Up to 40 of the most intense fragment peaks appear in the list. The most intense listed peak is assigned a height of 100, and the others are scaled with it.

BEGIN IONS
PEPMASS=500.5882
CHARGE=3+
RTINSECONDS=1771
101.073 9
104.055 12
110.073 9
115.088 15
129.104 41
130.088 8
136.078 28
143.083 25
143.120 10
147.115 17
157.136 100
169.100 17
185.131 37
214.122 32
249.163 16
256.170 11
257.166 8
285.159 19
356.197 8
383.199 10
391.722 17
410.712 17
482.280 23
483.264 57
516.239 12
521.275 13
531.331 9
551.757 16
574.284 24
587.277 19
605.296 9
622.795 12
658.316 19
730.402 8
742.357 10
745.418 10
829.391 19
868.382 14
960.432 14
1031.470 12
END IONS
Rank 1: AIAAAAAMSHESNQK (confidence 0.99)
Elemental formula: C61H102N20O22S
Precursor error: +15.3 ppm
Matched intensity: 63%
Bonds covered: 10 of 14
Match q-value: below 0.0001
Source protein: Galactose-1-phosphate uridylyltransferase (galT, A0A9Q3SZB6)
Location: 161-175
Protein's organism: Leuconostoc gasicomitatum
Order taken from the database: A1-I2, E11-Q14
Peak assignments:
y1: 147.115
y5: 605.296
y6: 742.357
y7: 829.391
y8: 960.432
y9: 1031.470
y9(2+): 516.239
y10(2+): 551.757
y11(2+): 587.277
y12(2+): 622.795
y13(2+): 658.316
b2: 185.131
b3: 256.170
y1-18: 129.104
y1-17: 130.088
y2-18: 257.166
a2: 157.136
internal AA-28: 115.088
internal AA: 143.083
internal AAA: 214.122
internal AAAA: 285.159
Imm-Q: 101.073
Imm-M: 104.055
Imm-H: 110.073

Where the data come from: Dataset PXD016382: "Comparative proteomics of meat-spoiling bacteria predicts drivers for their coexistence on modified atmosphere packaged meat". Sample details: material: bacterial cells; medium: meat simulation medium; time: exponential growth phase. Protein cleavage by trypsin. Mass spectrometer: Q Exactive HF-X. Fragmentation method: HCD.